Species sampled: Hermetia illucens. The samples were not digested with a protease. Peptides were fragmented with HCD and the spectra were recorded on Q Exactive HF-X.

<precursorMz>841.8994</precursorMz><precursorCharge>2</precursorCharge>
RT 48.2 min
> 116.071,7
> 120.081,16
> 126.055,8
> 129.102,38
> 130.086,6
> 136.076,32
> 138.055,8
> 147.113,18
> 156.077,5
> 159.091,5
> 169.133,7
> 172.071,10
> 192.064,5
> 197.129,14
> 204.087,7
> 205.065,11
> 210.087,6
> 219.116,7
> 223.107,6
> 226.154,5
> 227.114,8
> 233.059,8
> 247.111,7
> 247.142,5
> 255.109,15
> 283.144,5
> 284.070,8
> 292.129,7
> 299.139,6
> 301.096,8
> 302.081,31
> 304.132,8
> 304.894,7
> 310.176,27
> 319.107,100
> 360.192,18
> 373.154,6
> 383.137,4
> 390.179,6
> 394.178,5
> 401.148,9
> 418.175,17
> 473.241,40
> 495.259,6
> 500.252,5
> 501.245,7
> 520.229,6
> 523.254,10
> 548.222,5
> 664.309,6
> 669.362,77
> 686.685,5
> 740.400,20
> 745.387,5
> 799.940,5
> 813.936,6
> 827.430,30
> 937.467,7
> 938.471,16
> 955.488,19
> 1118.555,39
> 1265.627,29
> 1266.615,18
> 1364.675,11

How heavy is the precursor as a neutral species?
1681.784 Da, obtained as 2 × (m/z − 1.00728).

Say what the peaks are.
* 147.113 = y(1) +K
* 310.176 = y(2) +Y
* 473.241 = y(3) +Y
* 669.362 = y(5) +PV
* 740.400 = y(6) +A
* 827.430 = y(7) +S
* 955.488 = y(8) +Q
* 1118.555 = y(9) +Y
* 1265.627 = y(10) +F
* 1364.675 = y(11) +V
* 172.071 = b(2) +NG
* 319.107 = b(3) +M[+15.9949]
* 418.175 = b(4) +V
* 129.102 = y(1)-H2O
* 130.086 = y(1)-NH3
* 938.471 = y(8)-NH3
* 255.109 = b(3)-CH4SO
* 301.096 = b(3)-H2O
* 302.081 = b(3)-NH3
* 401.148 = b(4)-NH3
* 501.245 = b(5)-CH4SO
* 548.222 = b(5)-NH3
* 664.309 = b(6)-CH4SO
* 390.179 = a(4)
* 169.133 = int PV-CO
* 197.129 = int PV
* 205.065 = int GM[+15.9949]
* 219.116 = int M[+15.9949]V-CO
* 247.111 = int M[+15.9949]V
* 292.129 = int YQ
* 304.132 = int GM[+15.9949]V
* 360.192 = int PVY
* 394.178 = int M[+15.9949]VF
* 523.254 = int PVYY
* 120.081 = imm F
* 136.076 = imm Y

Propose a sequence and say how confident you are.
NGM[+15.9949]VFYQSAPVYYK
Estimated probability: 0.99

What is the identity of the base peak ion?
You are looking at b(3) at m/z 319.107, which corresponds to the first 3 residues (NGM), charge 1+.

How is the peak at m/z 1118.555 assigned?
m/z 1118.555 corresponds to y(9), i.e. the last 9 residues (YQSAPVYYK), charge 1+.